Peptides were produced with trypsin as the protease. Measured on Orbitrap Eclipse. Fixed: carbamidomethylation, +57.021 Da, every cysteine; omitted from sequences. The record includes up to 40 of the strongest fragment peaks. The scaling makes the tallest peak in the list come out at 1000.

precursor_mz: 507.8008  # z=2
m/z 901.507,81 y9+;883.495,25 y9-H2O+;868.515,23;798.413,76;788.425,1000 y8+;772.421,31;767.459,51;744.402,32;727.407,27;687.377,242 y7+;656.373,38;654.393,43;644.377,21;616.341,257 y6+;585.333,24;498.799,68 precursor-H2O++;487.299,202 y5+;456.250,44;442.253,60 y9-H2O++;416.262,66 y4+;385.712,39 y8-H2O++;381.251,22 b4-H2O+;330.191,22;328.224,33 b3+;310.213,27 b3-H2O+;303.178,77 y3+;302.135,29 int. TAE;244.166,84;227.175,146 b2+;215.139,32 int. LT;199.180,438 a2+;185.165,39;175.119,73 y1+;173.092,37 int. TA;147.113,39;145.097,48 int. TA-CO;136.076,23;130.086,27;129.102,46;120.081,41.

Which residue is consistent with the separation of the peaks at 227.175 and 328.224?
A difference of 101.049 is observed; it matches threonine (T), residue mass 101.048.

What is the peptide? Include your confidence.
* LLTAEALGAR | high

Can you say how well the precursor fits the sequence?
The error is +0.1 ppm relative to the theoretical m/z of 507.8007.

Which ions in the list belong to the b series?
b2 and b3.